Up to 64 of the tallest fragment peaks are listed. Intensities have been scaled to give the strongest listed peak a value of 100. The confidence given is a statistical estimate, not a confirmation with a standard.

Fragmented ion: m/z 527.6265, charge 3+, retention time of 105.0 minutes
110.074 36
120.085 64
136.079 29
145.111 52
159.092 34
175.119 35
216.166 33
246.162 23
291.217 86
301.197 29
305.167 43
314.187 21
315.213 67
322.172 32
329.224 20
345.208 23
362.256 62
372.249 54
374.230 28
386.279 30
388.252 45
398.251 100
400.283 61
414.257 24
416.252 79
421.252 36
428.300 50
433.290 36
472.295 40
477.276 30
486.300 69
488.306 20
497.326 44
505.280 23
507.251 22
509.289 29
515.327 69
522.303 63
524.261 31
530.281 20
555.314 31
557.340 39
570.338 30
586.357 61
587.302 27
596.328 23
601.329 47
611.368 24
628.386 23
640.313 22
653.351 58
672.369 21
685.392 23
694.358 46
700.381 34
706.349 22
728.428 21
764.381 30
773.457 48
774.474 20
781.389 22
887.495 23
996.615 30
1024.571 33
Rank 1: (+144.10)-VAIEAGTTGLWYR (high, 99%)
Precursor error: +6.1 ppm
Share of listed intensity explained: 15%
Protein: Transketolase (tkt-2, B7JBD0)
Position in protein: 610-622
Species: Acidithiobacillus ferrooxidans
Measured neutral mass: 1579.858 Da
Residues whose order the peaks leave open: V1-A2, G9-L10, W11-Y12
Peak identities:
ion	m/z
imm W	159.09
y1	175.12
b2	315.21
b3	428.30
y3	524.26
b4	557.34
b5	628.39
b6	685.39
y5	694.36
b8	887.50

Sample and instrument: The analysed material came from Acidithiobacillus ferrooxidans ATCC 53993. Sample details: strain: ATCC 53993; material: cells; itraq mix: control (114), adapted to 100 mM CdSO4 (115), 60 min shock in 75 mM CdSO4 (116). Proteolysis: trypsin. Instrument used: TripleTOF 5600.